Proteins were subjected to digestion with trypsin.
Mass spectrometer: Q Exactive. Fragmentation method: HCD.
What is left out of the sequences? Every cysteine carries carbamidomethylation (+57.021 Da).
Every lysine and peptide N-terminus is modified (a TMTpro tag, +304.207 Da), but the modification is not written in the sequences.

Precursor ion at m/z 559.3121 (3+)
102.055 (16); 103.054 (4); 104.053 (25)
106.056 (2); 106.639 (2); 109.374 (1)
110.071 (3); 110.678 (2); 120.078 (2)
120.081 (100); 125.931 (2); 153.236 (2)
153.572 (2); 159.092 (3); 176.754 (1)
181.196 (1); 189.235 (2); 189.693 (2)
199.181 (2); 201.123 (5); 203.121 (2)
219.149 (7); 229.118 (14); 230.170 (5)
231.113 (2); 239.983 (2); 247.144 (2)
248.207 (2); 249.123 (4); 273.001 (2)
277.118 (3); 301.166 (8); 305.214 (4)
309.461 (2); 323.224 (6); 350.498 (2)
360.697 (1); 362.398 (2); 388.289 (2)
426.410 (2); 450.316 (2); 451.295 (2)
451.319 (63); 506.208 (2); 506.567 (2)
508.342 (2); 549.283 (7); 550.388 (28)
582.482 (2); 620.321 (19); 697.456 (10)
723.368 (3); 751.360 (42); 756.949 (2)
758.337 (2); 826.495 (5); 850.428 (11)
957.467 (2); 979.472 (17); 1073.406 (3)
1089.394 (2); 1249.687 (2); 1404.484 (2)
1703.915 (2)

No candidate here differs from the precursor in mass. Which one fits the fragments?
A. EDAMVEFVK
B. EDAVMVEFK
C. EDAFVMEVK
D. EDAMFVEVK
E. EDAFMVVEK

Answer: A

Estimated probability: 99%
Interpreted peaks: y1+ at 451.32; y2+ at 550.39; y3+ at 697.46; y4+ at 826.50; b2+ at 549.28; b3+ at 620.32; b4+ at 751.36; b5+ at 850.43; b6+ at 979.47; a4+ at 723.37; int VE-CO at 201.12; int FV-CO at 219.15; int VE at 229.12; int FV at 247.14; int EF-CO at 249.12; int EF at 277.12; imm E at 102.06; imm M at 104.05; imm F at 120.08; cleaved tag at 305.21